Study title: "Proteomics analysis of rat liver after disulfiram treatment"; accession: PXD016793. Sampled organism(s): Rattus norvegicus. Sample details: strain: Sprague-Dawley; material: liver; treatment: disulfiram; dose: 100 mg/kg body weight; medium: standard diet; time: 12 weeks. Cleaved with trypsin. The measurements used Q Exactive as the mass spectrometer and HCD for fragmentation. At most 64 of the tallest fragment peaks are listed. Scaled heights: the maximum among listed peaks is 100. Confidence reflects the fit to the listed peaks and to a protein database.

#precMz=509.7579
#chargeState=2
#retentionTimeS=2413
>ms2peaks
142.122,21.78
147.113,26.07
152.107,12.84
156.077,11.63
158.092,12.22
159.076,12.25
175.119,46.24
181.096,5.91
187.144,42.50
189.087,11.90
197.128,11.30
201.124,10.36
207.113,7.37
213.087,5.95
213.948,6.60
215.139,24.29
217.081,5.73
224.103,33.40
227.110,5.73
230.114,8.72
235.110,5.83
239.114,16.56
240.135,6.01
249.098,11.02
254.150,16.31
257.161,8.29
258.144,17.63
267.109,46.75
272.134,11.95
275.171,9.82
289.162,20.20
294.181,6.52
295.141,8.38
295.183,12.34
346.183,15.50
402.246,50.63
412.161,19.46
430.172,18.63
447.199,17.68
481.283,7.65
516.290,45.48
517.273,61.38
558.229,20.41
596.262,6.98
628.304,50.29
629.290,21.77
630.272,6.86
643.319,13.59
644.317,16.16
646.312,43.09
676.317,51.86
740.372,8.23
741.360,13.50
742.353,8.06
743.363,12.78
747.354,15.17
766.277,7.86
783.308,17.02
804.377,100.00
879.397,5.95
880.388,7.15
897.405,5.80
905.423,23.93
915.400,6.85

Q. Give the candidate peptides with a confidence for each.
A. LTGAC[Carbamidomethyl]GLNGR [98%]

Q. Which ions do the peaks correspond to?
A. 158.092 y1-NH3, 175.119 y1, 187.144 a2, 197.128 b2-H2O, 215.139 b2, 230.114 int TGA, 254.150 b3-H2O, 346.183 y3, 516.290 y5, 676.317 y6, 747.354 y7, 804.377 y8, 905.423 y9